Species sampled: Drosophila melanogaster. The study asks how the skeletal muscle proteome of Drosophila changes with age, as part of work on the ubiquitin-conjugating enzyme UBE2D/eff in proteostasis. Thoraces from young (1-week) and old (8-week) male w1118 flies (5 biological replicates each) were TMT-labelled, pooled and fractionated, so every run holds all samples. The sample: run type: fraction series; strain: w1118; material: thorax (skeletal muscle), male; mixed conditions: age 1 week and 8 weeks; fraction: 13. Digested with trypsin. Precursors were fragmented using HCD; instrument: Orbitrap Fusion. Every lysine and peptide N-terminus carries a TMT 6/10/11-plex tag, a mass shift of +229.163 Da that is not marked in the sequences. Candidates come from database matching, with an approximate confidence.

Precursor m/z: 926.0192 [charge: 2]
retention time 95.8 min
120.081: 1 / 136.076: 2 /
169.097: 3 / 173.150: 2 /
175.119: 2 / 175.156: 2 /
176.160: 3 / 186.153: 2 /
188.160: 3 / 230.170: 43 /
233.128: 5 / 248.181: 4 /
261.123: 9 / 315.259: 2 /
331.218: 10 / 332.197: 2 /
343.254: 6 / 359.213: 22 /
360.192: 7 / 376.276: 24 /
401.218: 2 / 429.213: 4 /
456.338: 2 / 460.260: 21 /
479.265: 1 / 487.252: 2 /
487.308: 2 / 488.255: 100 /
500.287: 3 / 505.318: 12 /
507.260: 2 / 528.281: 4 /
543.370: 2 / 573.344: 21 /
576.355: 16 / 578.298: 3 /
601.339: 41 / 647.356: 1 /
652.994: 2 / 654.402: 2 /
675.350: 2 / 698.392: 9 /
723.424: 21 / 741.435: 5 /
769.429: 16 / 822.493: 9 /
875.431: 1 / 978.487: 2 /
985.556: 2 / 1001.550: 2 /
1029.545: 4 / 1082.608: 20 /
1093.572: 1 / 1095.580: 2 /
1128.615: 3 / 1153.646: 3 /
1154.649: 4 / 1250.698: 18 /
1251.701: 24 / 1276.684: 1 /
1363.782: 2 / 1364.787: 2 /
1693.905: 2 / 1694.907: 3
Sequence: EEIPAPYVFAEK, probability 99%
Modifications: only the fixed ones | Theoretical neutral mass: 1850.0231 Da | Explained intensity: 90% | Backbone bonds with an ion: 11 of 11 | Stretches of unproven order: none
Fragment annotation:
120.081 → imm(F)
136.076 → imm(Y)
169.097 → PA internal
230.170 → intact tag
233.128 → PY-CO internal
261.123 → PY internal
331.218 → a1+
359.213 → b1+
360.192 → PYV internal
376.276 → y1+
429.213 → PAPY internal
460.260 → a2+
487.308 → y2-H2O+
488.255 → b2+
505.318 → y2+
507.260 → PYVF internal
528.281 → PAPYV internal
573.344 → a3+
576.355 → y3+
578.298 → PYVFA internal
601.339 → b3+
675.350 → PAPYVF internal
698.392 → b4+
723.424 → y4+
741.435 → a5+
769.429 → b5+
822.493 → y5+
985.556 → y6+
1001.550 → a7+
1029.545 → b7+
1082.608 → y7+
1128.615 → b8+
1153.646 → y8+
1154.649 → y8+ 13C
1250.698 → y9+
1251.701 → y9+ 13C
1363.782 → y10+
1364.787 → y10+ 13C